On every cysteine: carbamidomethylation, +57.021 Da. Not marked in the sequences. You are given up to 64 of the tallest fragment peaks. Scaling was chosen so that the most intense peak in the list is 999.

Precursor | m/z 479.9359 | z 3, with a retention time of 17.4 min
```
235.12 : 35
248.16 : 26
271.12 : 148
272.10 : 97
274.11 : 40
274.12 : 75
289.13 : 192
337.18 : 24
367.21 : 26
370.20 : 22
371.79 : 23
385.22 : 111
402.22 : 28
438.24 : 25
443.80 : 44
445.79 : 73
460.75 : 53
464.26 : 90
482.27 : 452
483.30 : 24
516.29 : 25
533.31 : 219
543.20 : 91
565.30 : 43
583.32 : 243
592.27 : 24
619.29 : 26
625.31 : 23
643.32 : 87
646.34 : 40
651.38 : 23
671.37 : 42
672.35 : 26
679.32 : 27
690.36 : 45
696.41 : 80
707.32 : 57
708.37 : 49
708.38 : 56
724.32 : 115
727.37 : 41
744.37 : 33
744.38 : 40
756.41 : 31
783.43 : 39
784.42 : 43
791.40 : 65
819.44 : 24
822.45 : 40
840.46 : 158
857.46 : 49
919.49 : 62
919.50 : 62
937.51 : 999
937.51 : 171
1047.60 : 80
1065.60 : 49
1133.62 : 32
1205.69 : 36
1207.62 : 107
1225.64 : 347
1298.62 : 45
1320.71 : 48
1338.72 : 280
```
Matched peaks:
235.12 → int(PH)
248.16 → y2
274.12 → int(LC)
289.13 → int(CK)
367.21 → y3-H2O
385.22 → y3
402.22 → int(LCK)
460.75 → y9-NH3++
464.26 → y4-H2O
482.27 → y4
533.31 → y10++
565.30 → y5-H2O
583.32 → y5
646.34 → b12++
696.41 → y6
783.43 → y7
822.45 → y8-H2O
840.46 → y8
919.50 → y9-H2O
937.51 → y9
1047.60 → y10-H2O
1065.60 → y10
1207.62 → y11-H2O
1225.64 → y11
1320.71 → y12-H2O
1338.72 → y12
ID: VLCKPGSITPHTK
Match probability: 0.99
Lower-ranked matches: none in contention
Calculated monoisotopic mass: 1436.7810 Da
Error: +3.4 ppm
Bonds covered: 12 of 12
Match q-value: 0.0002
Neutral mass: 1436.786 Da
Cleavage: one end was not made by the enzyme

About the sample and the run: The origin of the sample is Caulobacter vibrioides NA1000. Recorded for this sample: strain: NA1000; medium: PYE. Proteolytic enzyme: trypsin. Spectra were acquired on timsTOF Pro.